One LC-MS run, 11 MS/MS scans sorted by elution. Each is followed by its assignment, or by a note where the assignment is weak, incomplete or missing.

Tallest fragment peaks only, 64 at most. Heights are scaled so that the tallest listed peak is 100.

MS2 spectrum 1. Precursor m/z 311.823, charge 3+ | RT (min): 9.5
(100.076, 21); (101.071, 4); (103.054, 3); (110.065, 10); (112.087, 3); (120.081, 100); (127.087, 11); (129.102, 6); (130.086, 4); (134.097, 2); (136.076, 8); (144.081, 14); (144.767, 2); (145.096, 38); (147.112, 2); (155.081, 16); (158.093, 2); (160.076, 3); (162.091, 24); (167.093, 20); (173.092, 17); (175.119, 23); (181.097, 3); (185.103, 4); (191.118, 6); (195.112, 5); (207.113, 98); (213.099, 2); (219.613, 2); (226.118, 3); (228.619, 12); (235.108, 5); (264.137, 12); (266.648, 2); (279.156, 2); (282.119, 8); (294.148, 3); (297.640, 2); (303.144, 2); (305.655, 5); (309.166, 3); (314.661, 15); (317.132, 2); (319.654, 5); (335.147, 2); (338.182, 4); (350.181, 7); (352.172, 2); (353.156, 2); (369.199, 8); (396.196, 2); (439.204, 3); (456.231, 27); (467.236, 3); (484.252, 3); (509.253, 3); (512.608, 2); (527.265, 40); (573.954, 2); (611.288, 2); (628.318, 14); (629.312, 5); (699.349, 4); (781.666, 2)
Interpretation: SFATASH[+57.0215]R, probability 90%
Elemental formula: C39H60N14O13
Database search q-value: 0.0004
Residues whose order the peaks leave open: S1-F2
Assignments:
(100.076, 21) ?; (101.071, 4) ?; (103.054, 3) ?; (110.065, 10) ?; (112.087, 3) immonium R-NH3; (120.081, 100) immonium F; (127.087, 11) ?; (129.102, 6) ?; (130.086, 4) ?; (134.097, 2) ?; (136.076, 8) ?; (144.081, 14) ?; (144.767, 2) ?; (145.096, 38) internal AT-CO; (147.112, 2) ?; (155.081, 16) internal AT-H2O; (158.093, 2) y(1)-NH3; (160.076, 3) ?; (162.091, 24) ?; (167.093, 20) ?; (173.092, 17) internal AT; (175.119, 23) y(1); (181.097, 3) ?; (185.103, 4) y(2)++; (191.118, 6) ?; (195.112, 5) ?; (207.113, 98) a(2); (213.099, 2) ?; (219.613, 2) y(3)-H2O++; (226.118, 3) ?; (228.619, 12) y(3)++; (235.108, 5) b(2); (264.137, 12) y(4)++; (266.648, 2) ?; (279.156, 2) ?; (282.119, 8) internal SH[+57.0215]; (294.148, 3) ?; (297.640, 2) ?; (303.144, 2) ?; (305.655, 5) y(5)-H2O++; (309.166, 3) ?; (314.661, 15) y(5)++; (317.132, 2) ?; (319.654, 5) ?; (335.147, 2) internal ASH[+57.0215]-H2O; (338.182, 4) ?; (350.181, 7) y(6)++; (352.172, 2) y(2)-NH3; (353.156, 2) internal ASH[+57.0215]; (369.199, 8) y(2); (396.196, 2) ?; (439.204, 3) y(3)-NH3; (456.231, 27) y(3); (467.236, 3) ?; (484.252, 3) ?; (509.253, 3) y(4)-H2O; (512.608, 2) ?; (527.265, 40) y(4); (573.954, 2) ?; (611.288, 2) y(5)-NH3; (628.318, 14) y(5); (629.312, 5) ?; (699.349, 4) y(6); (781.666, 2) ?

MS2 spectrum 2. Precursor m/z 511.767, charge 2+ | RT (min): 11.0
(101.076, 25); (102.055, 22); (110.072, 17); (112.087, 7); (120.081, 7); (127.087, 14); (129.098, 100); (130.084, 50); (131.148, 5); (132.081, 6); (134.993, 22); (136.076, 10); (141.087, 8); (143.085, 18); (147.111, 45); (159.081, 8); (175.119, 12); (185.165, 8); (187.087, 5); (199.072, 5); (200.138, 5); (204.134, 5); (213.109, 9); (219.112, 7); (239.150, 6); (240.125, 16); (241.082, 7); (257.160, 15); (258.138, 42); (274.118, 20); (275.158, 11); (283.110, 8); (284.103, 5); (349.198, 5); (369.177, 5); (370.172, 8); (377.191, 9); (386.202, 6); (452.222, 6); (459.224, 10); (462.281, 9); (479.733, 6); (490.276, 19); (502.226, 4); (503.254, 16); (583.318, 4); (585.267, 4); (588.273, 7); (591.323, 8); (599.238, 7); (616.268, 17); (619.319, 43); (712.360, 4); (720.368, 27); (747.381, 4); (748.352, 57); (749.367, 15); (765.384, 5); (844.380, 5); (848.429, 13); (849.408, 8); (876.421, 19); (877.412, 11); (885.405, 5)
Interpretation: [+57.0215]-RYLEEQK, probability 50%
Assignments:
(101.076, 25) ?; (102.055, 22) immonium E; (110.072, 17) ?; (112.087, 7) immonium R-NH3; (120.081, 7) ?; (127.087, 14) ?; (129.098, 100) ?; (130.084, 50) y(1)-NH3; (131.148, 5) ?; (132.081, 6) ?; (134.993, 22) ?; (136.076, 10) immonium Y; (141.087, 8) ?; (143.085, 18) ?; (147.111, 45) y(1); (159.081, 8) ?; (175.119, 12) ?; (185.165, 8) ?; (187.087, 5) ?; (199.072, 5) ?; (200.138, 5) ?; (204.134, 5) ?; (213.109, 9) ?; (219.112, 7) ?; (239.150, 6) ?; (240.125, 16) ?; (241.082, 7) ?; (257.160, 15) y(2)-H2O; (258.138, 42) ?; (274.118, 20) ?; (275.158, 11) ?; (283.110, 8) ?; (284.103, 5) ?; (349.198, 5) a(2); (369.177, 5) ?; (370.172, 8) ?; (377.191, 9) b(2); (386.202, 6) y(3)-H2O; (452.222, 6) ?; (459.224, 10) ?; (462.281, 9) a(3); (479.733, 6) ?; (490.276, 19) b(3); (502.226, 4) ?; (503.254, 16) prec-NH3++; (583.318, 4) ?; (585.267, 4) ?; (588.273, 7) ?; (591.323, 8) a(4); (599.238, 7) ?; (616.268, 17) ?; (619.319, 43) b(4); (712.360, 4) ?; (720.368, 27) a(5); (747.381, 4) ?; (748.352, 57) b(5); (749.367, 15) ?; (765.384, 5) ?; (844.380, 5) ?; (848.429, 13) ?; (849.408, 8) ?; (876.421, 19) b(6); (877.412, 11) ?; (885.405, 5) ?

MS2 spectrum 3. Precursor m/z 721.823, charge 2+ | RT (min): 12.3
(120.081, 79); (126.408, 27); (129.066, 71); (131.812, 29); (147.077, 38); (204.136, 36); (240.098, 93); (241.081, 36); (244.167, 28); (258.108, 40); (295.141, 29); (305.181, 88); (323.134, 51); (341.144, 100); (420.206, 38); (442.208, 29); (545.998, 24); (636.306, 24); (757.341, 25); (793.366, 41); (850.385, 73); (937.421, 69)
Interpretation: no peptide assigned

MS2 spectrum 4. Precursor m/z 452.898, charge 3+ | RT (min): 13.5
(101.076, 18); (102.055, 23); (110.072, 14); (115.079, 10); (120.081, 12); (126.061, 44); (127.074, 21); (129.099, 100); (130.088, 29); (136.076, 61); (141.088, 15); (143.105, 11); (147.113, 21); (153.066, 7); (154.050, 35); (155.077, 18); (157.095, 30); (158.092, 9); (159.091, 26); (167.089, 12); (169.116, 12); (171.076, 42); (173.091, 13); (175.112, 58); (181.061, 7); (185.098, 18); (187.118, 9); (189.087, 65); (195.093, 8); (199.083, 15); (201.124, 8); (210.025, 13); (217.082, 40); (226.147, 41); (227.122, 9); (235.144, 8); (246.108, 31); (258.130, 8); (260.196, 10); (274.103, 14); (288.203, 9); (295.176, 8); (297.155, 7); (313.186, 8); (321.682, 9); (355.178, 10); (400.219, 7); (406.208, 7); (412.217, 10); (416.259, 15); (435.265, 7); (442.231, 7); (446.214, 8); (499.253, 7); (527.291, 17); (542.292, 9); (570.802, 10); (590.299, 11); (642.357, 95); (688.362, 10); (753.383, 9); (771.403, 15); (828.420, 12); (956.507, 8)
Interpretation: SESPK[+57.0215]EPEQLR, probability 50%; else SESPKE[+57.0215]PEQLR, probability 10%; else [+57.0215]-SESPKEPEQLR, probability 10%
The site of the modification is ambiguous.
Assignments, taking the likeliest candidate:
(101.076, 18) ?; (102.055, 23) immonium E; (110.072, 14) ?; (115.079, 10) ?; (120.081, 12) ?; (126.061, 44) ?; (127.074, 21) ?; (129.099, 100) ?; (130.088, 29) ?; (136.076, 61) ?; (141.088, 15) ?; (143.105, 11) ?; (147.113, 21) ?; (153.066, 7) ?; (154.050, 35) ?; (155.077, 18) ?; (157.095, 30) ?; (158.092, 9) y(1)-NH3; (159.091, 26) ?; (167.089, 12) ?; (169.116, 12) ?; (171.076, 42) ?; (173.091, 13) ?; (175.112, 58) ?; (181.061, 7) ?; (185.098, 18) ?; (187.118, 9) ?; (189.087, 65) a(2); (195.093, 8) ?; (199.083, 15) ?; (201.124, 8) ?; (210.025, 13) ?; (217.082, 40) b(2); (226.147, 41) ?; (227.122, 9) ?; (235.144, 8) ?; (246.108, 31) ?; (258.130, 8) ?; (260.196, 10) ?; (274.103, 14) ?; (288.203, 9) y(2); (295.176, 8) ?; (297.155, 7) ?; (313.186, 8) ?; (321.682, 9) y(5)++; (355.178, 10) ?; (400.219, 7) ?; (406.208, 7) ?; (412.217, 10) internal PK[+57.0215]E; (416.259, 15) y(3); (435.265, 7) ?; (442.231, 7) ?; (446.214, 8) ?; (499.253, 7) internal ESPK[+57.0215]; (527.291, 17) y(8)++; (542.292, 9) ?; (570.802, 10) y(9)++; (590.299, 11) ?; (642.357, 95) y(5); (688.362, 10) ?; (753.383, 9) y(6)-H2O; (771.403, 15) y(6); (828.420, 12) ?; (956.507, 8) y(7)

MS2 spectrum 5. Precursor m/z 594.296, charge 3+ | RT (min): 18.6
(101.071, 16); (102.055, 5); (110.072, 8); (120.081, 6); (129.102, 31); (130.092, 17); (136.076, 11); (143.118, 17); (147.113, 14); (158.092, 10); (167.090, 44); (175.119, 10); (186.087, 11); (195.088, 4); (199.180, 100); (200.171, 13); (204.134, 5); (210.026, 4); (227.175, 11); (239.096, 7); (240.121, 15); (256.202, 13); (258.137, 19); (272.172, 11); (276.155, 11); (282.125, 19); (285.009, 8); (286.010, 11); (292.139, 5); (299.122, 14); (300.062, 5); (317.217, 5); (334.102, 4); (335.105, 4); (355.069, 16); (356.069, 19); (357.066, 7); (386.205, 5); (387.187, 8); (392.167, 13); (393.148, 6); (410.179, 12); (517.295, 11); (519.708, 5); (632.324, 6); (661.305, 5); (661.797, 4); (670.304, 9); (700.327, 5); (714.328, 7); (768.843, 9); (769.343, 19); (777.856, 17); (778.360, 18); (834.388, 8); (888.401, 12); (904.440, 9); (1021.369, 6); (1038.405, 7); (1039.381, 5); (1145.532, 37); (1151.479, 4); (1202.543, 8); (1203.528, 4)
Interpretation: LIQSH[+57.0215]PESAEDLQEK, probability 70%
Assignments:
(101.071, 16) immonium Q; (102.055, 5) immonium E; (110.072, 8) immonium H; (120.081, 6) ?; (129.102, 31) y(1)-H2O; (130.092, 17) ?; (136.076, 11) ?; (143.118, 17) ?; (147.113, 14) y(1); (158.092, 10) ?; (167.090, 44) ?; (175.119, 10) ?; (186.087, 11) ?; (195.088, 4) ?; (199.180, 100) a(2); (200.171, 13) ?; (204.134, 5) ?; (210.026, 4) ?; (227.175, 11) b(2); (239.096, 7) ?; (240.121, 15) ?; (256.202, 13) ?; (258.137, 19) ?; (272.172, 11) ?; (276.155, 11) y(2); (282.125, 19) ?; (285.009, 8) ?; (286.010, 11) ?; (292.139, 5) ?; (299.122, 14) ?; (300.062, 5) ?; (317.217, 5) ?; (334.102, 4) ?; (335.105, 4) ?; (355.069, 16) ?; (356.069, 19) ?; (357.066, 7) ?; (386.205, 5) y(3)-H2O; (387.187, 8) y(3)-NH3; (392.167, 13) internal QSH[+57.0215]-H2O; (393.148, 6) ?; (410.179, 12) internal QSH[+57.0215]; (517.295, 11) y(4); (519.708, 5) ?; (632.324, 6) y(5); (661.305, 5) y(11)-H2O++; (661.797, 4) y(11)-NH3++; (670.304, 9) y(11)++; (700.327, 5) ?; (714.328, 7) ?; (768.843, 9) y(13)-H2O++; (769.343, 19) y(13)-NH3++; (777.856, 17) y(13)++; (778.360, 18) y(13)++ isotope; (834.388, 8) y(14)++; (888.401, 12) ?; (904.440, 9) ?; (1021.369, 6) ?; (1038.405, 7) ?; (1039.381, 5) ?; (1145.532, 37) y(10); (1151.479, 4) ?; (1202.543, 8) ?; (1203.528, 4) ?

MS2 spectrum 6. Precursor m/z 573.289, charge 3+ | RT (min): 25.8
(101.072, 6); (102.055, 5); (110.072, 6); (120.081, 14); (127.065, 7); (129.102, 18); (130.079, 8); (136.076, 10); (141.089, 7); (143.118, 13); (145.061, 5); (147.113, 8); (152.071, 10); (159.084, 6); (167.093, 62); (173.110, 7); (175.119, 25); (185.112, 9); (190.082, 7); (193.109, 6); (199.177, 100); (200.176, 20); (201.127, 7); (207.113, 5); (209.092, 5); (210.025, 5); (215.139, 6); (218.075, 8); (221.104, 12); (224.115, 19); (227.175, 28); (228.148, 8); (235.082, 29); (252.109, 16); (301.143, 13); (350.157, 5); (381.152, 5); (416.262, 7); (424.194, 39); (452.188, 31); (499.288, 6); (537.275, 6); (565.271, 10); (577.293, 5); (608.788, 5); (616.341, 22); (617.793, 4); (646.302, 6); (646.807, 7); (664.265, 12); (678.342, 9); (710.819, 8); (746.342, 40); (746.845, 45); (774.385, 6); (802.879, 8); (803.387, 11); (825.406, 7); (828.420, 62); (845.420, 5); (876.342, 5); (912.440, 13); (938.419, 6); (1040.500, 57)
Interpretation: LLAEGH[+57.0215]PDPDAELQR, probability 85%
Elemental formula: C73H116N22O26
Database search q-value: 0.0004
Residues whose order the peaks leave open: P7-D8, P9-D10, A11-E12, L13-Q14
Assignments:
(101.072, 6) immonium Q; (102.055, 5) immonium E; (110.072, 6) immonium H; (120.081, 14) ?; (127.065, 7) ?; (129.102, 18) ?; (130.079, 8) ?; (136.076, 10) ?; (141.089, 7) ?; (143.118, 13) ?; (145.061, 5) ?; (147.113, 8) ?; (152.071, 10) ?; (159.084, 6) ?; (167.093, 62) ?; (173.110, 7) ?; (175.119, 25) y(1); (185.112, 9) ?; (190.082, 7) ?; (193.109, 6) ?; (199.177, 100) a(2); (200.176, 20) ?; (201.127, 7) ?; (207.113, 5) ?; (209.092, 5) ?; (210.025, 5) ?; (215.139, 6) ?; (218.075, 8) ?; (221.104, 12) ?; (224.115, 19) ?; (227.175, 28) b(2); (228.148, 8) ?; (235.082, 29) ?; (252.109, 16) ?; (301.143, 13) ?; (350.157, 5) ?; (381.152, 5) internal EGH[+57.0215]; (416.262, 7) y(3); (424.194, 39) ?; (452.188, 31) internal AEGH[+57.0215]; (499.288, 6) ?; (537.275, 6) ?; (565.271, 10) ?; (577.293, 5) ?; (608.788, 5) y(10)-H2O++; (616.341, 22) y(5); (617.793, 4) y(10)++; (646.302, 6) y(11)++; (646.807, 7) y(11)++ isotope; (664.265, 12) ?; (678.342, 9) ?; (710.819, 8) y(12)++; (746.342, 40) y(13)++; (746.845, 45) y(13)++ isotope; (774.385, 6) ?; (802.879, 8) y(14)++; (803.387, 11) y(14)++ isotope; (825.406, 7) ?; (828.420, 62) y(7); (845.420, 5) ?; (876.342, 5) ?; (912.440, 13) ?; (938.419, 6) ?; (1040.500, 57) y(9)

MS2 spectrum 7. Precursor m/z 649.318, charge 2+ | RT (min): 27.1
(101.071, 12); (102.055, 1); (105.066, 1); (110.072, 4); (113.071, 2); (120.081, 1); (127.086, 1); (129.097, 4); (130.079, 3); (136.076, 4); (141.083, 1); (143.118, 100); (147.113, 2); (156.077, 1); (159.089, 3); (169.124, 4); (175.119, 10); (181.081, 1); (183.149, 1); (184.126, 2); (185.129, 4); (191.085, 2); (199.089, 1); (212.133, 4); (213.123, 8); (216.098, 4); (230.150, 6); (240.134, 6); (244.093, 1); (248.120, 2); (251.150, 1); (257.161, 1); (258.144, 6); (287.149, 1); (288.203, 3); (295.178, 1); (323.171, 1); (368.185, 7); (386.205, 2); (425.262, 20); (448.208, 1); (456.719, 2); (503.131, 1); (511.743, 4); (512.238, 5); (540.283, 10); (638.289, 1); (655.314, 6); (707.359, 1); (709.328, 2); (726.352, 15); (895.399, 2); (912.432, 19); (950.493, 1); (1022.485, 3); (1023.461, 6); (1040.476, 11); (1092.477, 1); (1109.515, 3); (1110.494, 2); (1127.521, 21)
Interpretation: [+57.0215]-ISQWADDHLR, probability 85%
Elemental formula: C56H84N18O18
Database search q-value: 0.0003
Residues whose order the peaks leave open: none
Assignments:
(101.071, 12) immonium Q; (102.055, 1) ?; (105.066, 1) ?; (110.072, 4) immonium H; (113.071, 2) ?; (120.081, 1) ?; (127.086, 1) ?; (129.097, 4) ?; (130.079, 3) ?; (136.076, 4) ?; (141.083, 1) ?; (143.118, 100) a(1); (147.113, 2) ?; (156.077, 1) ?; (159.089, 3) immonium W; (169.124, 4) ?; (175.119, 10) y(1); (181.081, 1) ?; (183.149, 1) ?; (184.126, 2) ?; (185.129, 4) ?; (191.085, 2) ?; (199.089, 1) ?; (212.133, 4) ?; (213.123, 8) ?; (216.098, 4) internal SQ; (230.150, 6) a(2); (240.134, 6) b(2)-H2O; (244.093, 1) ?; (248.120, 2) ?; (251.150, 1) internal HL; (257.161, 1) ?; (258.144, 6) b(2); (287.149, 1) ?; (288.203, 3) y(2); (295.178, 1) ?; (323.171, 1) ?; (368.185, 7) ?; (386.205, 2) b(3); (425.262, 20) y(3); (448.208, 1) y(7)-NH3++; (456.719, 2) y(7)++; (503.131, 1) ?; (511.743, 4) y(8)-H2O++; (512.238, 5) y(8)-NH3++; (540.283, 10) y(4); (638.289, 1) y(5)-NH3; (655.314, 6) y(5); (707.359, 1) ?; (709.328, 2) y(6)-NH3; (726.352, 15) y(6); (895.399, 2) y(7)-NH3; (912.432, 19) y(7); (950.493, 1) ?; (1022.485, 3) y(8)-H2O; (1023.461, 6) y(8)-NH3; (1040.476, 11) ?; (1092.477, 1) ?; (1109.515, 3) y(9)-H2O; (1110.494, 2) y(9)-NH3; (1127.521, 21) y(9)

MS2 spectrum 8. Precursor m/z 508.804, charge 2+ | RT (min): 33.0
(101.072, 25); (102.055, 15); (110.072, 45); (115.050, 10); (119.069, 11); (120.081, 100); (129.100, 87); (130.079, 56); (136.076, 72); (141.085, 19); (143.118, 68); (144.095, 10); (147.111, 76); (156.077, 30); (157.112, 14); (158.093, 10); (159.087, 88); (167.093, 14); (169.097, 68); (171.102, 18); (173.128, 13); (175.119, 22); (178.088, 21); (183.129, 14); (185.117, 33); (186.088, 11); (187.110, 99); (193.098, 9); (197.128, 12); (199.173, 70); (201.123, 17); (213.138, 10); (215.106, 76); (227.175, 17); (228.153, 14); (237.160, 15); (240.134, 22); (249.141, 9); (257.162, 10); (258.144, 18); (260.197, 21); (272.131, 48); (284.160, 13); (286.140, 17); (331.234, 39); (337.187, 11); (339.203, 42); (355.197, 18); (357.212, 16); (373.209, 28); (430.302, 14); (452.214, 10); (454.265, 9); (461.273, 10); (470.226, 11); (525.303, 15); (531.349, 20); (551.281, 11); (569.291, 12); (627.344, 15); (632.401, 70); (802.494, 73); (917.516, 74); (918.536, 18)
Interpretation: VN[+0.9840]GLTTVALK, probability 99%
Elemental formula: C45H81N11O15
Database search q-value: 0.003
Residues whose order the peaks leave open: G3-L4
Assignments:
(101.072, 25) ?; (102.055, 15) ?; (110.072, 45) ?; (115.050, 10) ?; (119.069, 11) ?; (120.081, 100) ?; (129.100, 87) ?; (130.079, 56) ?; (136.076, 72) ?; (141.085, 19) ?; (143.118, 68) ?; (144.095, 10) ?; (147.111, 76) y(1); (156.077, 30) ?; (157.112, 14) ?; (158.093, 10) ?; (159.087, 88) ?; (167.093, 14) ?; (169.097, 68) ?; (171.102, 18) ?; (173.128, 13) ?; (175.119, 22) ?; (178.088, 21) ?; (183.129, 14) ?; (185.117, 33) ?; (186.088, 11) ?; (187.110, 99) a(2); (193.098, 9) ?; (197.128, 12) ?; (199.173, 70) ?; (201.123, 17) ?; (213.138, 10) ?; (215.106, 76) b(2); (227.175, 17) ?; (228.153, 14) ?; (237.160, 15) ?; (240.134, 22) ?; (249.141, 9) ?; (257.162, 10) ?; (258.144, 18) ?; (260.197, 21) y(2); (272.131, 48) ?; (284.160, 13) ?; (286.140, 17) internal N[+0.9840]GL; (331.234, 39) y(3); (337.187, 11) ?; (339.203, 42) ?; (355.197, 18) ?; (357.212, 16) ?; (373.209, 28) internal GLTT; (430.302, 14) y(4); (452.214, 10) ?; (454.265, 9) ?; (461.273, 10) ?; (470.226, 11) ?; (525.303, 15) ?; (531.349, 20) y(5); (551.281, 11) ?; (569.291, 12) b(6)-H2O; (627.344, 15) ?; (632.401, 70) y(6); (802.494, 73) y(8); (917.516, 74) y(9); (918.536, 18) ?

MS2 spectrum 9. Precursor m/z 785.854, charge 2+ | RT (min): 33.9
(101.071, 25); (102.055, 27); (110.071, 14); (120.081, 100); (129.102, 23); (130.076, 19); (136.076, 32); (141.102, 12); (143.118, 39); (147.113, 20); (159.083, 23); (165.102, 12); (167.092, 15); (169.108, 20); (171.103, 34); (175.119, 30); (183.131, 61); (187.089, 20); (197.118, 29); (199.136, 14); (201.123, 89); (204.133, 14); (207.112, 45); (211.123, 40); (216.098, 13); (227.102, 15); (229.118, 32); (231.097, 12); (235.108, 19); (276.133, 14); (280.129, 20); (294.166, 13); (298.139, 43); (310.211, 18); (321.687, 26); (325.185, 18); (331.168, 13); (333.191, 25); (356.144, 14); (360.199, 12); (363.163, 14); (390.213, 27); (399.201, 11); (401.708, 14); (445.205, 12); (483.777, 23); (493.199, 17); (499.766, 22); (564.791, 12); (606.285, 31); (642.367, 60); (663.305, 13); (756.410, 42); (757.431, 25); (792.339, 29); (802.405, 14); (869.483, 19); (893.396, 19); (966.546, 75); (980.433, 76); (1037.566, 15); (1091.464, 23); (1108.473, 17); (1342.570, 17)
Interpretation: EVSFQSTGESE[+57.0215]WK, probability 70%
Assignments:
(101.071, 25) immonium Q; (102.055, 27) a(1); (110.071, 14) ?; (120.081, 100) immonium F; (129.102, 23) y(1)-H2O; (130.076, 19) ?; (136.076, 32) ?; (141.102, 12) ?; (143.118, 39) ?; (147.113, 20) y(1); (159.083, 23) ?; (165.102, 12) ?; (167.092, 15) ?; (169.108, 20) ?; (171.103, 34) ?; (175.119, 30) ?; (183.131, 61) ?; (187.089, 20) ?; (197.118, 29) ?; (199.136, 14) ?; (201.123, 89) a(2); (204.133, 14) ?; (207.112, 45) ?; (211.123, 40) ?; (216.098, 13) ?; (227.102, 15) ?; (229.118, 32) b(2); (231.097, 12) ?; (235.108, 19) ?; (276.133, 14) ?; (280.129, 20) ?; (294.166, 13) ?; (298.139, 43) b(3)-H2O; (310.211, 18) ?; (321.687, 26) ?; (325.185, 18) ?; (331.168, 13) ?; (333.191, 25) y(2); (356.144, 14) ?; (360.199, 12) ?; (363.163, 14) internal SFQ; (390.213, 27) ?; (399.201, 11) ?; (401.708, 14) ?; (445.205, 12) b(4)-H2O; (483.777, 23) ?; (493.199, 17) ?; (499.766, 22) ?; (564.791, 12) ?; (606.285, 31) y(4); (642.367, 60) ?; (663.305, 13) ?; (756.410, 42) ?; (757.431, 25) ?; (792.339, 29) y(6); (802.405, 14) ?; (869.483, 19) ?; (893.396, 19) y(7); (966.546, 75) ?; (980.433, 76) y(8); (1037.566, 15) ?; (1091.464, 23) y(9)-NH3; (1108.473, 17) y(9); (1342.570, 17) y(11)

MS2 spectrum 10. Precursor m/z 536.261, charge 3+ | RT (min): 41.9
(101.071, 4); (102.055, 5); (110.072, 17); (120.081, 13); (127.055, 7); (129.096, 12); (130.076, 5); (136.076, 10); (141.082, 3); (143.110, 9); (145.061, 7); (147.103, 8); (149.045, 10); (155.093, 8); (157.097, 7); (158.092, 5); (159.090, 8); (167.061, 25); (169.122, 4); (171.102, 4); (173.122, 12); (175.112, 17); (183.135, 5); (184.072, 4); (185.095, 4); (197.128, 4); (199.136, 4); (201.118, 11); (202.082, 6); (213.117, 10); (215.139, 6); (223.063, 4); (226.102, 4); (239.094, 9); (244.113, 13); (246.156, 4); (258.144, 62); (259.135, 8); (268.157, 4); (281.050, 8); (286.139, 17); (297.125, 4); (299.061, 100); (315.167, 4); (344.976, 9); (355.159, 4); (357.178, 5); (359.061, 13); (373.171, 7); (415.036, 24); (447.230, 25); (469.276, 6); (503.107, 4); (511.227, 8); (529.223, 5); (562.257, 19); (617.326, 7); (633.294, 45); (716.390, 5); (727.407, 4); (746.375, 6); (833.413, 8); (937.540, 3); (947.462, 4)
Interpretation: [+57.0215]-DISSSLNSLADSNAR, probability 65%; else D[+57.0215]ISSSLNSLADSNAR, probability 10%
The site of the modification is ambiguous.
Assignments, taking the likeliest candidate:
(101.071, 4) ?; (102.055, 5) ?; (110.072, 17) ?; (120.081, 13) ?; (127.055, 7) ?; (129.096, 12) ?; (130.076, 5) ?; (136.076, 10) ?; (141.082, 3) ?; (143.110, 9) ?; (145.061, 7) a(1); (147.103, 8) ?; (149.045, 10) ?; (155.093, 8) ?; (157.097, 7) ?; (158.092, 5) y(1)-NH3; (159.090, 8) ?; (167.061, 25) ?; (169.122, 4) ?; (171.102, 4) ?; (173.122, 12) ?; (175.112, 17) ?; (183.135, 5) ?; (184.072, 4) ?; (185.095, 4) ?; (197.128, 4) ?; (199.136, 4) ?; (201.118, 11) ?; (202.082, 6) ?; (213.117, 10) ?; (215.139, 6) ?; (223.063, 4) ?; (226.102, 4) ?; (239.094, 9) ?; (244.113, 13) ?; (246.156, 4) y(2); (258.144, 62) a(2); (259.135, 8) ?; (268.157, 4) ?; (281.050, 8) ?; (286.139, 17) b(2); (297.125, 4) ?; (299.061, 100) ?; (315.167, 4) internal SLN; (344.976, 9) ?; (355.159, 4) b(3)-H2O; (357.178, 5) ?; (359.061, 13) ?; (373.171, 7) b(3); (415.036, 24) ?; (447.230, 25) y(4); (469.276, 6) ?; (503.107, 4) ?; (511.227, 8) ?; (529.223, 5) b(5)-H2O; (562.257, 19) y(5); (617.326, 7) ?; (633.294, 45) y(6); (716.390, 5) ?; (727.407, 4) ?; (746.375, 6) y(7); (833.413, 8) y(8); (937.540, 3) ?; (947.462, 4) y(9)

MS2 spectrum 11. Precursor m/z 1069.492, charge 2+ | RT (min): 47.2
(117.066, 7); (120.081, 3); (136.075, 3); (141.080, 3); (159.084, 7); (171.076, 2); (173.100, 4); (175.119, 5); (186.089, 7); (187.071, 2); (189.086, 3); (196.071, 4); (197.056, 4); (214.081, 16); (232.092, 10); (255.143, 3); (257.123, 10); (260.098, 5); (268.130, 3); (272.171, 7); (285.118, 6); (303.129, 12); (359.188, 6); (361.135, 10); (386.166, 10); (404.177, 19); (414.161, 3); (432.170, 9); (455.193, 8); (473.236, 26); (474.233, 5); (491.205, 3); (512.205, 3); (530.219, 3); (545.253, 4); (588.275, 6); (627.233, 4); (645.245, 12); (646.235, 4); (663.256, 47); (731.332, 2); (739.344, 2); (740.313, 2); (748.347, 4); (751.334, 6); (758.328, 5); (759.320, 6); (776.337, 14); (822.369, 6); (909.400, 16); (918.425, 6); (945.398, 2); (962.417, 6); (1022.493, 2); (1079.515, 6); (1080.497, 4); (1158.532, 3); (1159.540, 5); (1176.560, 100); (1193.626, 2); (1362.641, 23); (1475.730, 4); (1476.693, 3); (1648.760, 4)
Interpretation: [+57.0215]-SSATSGDIWPGLSAYDNSPR, probability 75%
Assignments:
(117.066, 7) a(1); (120.081, 3) ?; (136.075, 3) immonium Y; (141.080, 3) ?; (159.084, 7) ?; (171.076, 2) internal TS-H2O; (173.100, 4) ?; (175.119, 5) y(1); (186.089, 7) ?; (187.071, 2) ?; (189.086, 3) internal TS; (196.071, 4) ?; (197.056, 4) ?; (214.081, 16) b(2)-H2O; (232.092, 10) b(2); (255.143, 3) y(2)-NH3; (257.123, 10) ?; (260.098, 5) ?; (268.130, 3) ?; (272.171, 7) y(2); (285.118, 6) b(3)-H2O; (303.129, 12) b(3); (359.188, 6) ?; (361.135, 10) internal TSGD; (386.166, 10) b(4)-H2O; (404.177, 19) b(4); (414.161, 3) internal DNSP; (432.170, 9) ?; (455.193, 8) ?; (473.236, 26) ?; (474.233, 5) ?; (491.205, 3) b(5); (512.205, 3) ?; (530.219, 3) b(6)-H2O; (545.253, 4) ?; (588.275, 6) y(5); (627.233, 4) ?; (645.245, 12) b(7)-H2O; (646.235, 4) ?; (663.256, 47) b(7); (731.332, 2) ?; (739.344, 2) ?; (740.313, 2) ?; (748.347, 4) a(8); (751.334, 6) y(6); (758.328, 5) b(8)-H2O; (759.320, 6) ?; (776.337, 14) b(8); (822.369, 6) y(7); (909.400, 16) y(8); (918.425, 6) y(17)++; (945.398, 2) ?; (962.417, 6) b(9); (1022.493, 2) y(9); (1079.515, 6) y(10); (1080.497, 4) ?; (1158.532, 3) y(11)-H2O; (1159.540, 5) y(11)-NH3; (1176.560, 100) y(11); (1193.626, 2) ?; (1362.641, 23) y(12); (1475.730, 4) y(13); (1476.693, 3) ?; (1648.760, 4) ?

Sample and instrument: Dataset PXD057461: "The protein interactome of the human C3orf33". Source species: Homo sapiens. The protease used was trypsin. Instrument | Q Exactive.